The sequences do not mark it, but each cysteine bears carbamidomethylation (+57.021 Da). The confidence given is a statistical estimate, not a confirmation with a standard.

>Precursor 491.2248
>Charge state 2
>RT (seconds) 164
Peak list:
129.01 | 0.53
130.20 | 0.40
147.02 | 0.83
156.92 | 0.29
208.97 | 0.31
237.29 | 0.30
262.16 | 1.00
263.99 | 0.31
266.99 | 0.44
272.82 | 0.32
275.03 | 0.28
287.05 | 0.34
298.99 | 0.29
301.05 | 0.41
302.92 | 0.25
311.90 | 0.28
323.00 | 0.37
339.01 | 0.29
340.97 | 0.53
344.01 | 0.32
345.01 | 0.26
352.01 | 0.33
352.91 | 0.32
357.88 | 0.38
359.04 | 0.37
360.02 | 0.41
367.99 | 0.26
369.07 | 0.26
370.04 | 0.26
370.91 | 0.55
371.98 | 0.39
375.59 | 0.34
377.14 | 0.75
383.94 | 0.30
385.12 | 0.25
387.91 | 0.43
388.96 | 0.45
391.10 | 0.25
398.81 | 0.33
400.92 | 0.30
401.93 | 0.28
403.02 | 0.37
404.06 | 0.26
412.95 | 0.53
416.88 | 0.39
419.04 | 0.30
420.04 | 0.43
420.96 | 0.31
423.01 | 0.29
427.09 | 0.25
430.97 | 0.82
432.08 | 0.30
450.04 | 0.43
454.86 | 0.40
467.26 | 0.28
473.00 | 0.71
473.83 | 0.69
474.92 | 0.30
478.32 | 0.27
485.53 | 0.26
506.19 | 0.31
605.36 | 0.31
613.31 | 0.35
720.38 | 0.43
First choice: SSGHHVN[Deamidated]DK [very strong]
Modifications: deamidation on N7; Formula: C39H60N14O16; Error: +3.9 ppm; Bonds covered: 4 of 8; Source protein: Basigin (BSG, A0A0B8RT65); Position in protein: 251-259; Species: Sus scrofa; Order taken from the database: S1-H4, D8-K9
Peak labels: 262.16: y2, 377.14: y3, 613.31: y5, 369.07: b4, 506.19: b5, 605.36: b6, 720.38: b7, 156.92: b2-H2O, 147.02: y1 or a2

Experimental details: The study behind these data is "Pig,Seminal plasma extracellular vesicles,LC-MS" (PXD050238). The sample analysed here came from Sus scrofa domesticus. The sample: strain: Yorkshire; material: seminal plasma extracellular vesicles; extract: ultracentrifugation-isolated vesicles, urea lysis, FASP trypsin digest. The peptides result from digestion with trypsin. For these measurements the instrument was Orbitrap Fusion and fragmentation was done by HCD. Fragments were measured at unit resolution, so match them within 0.5 m/z.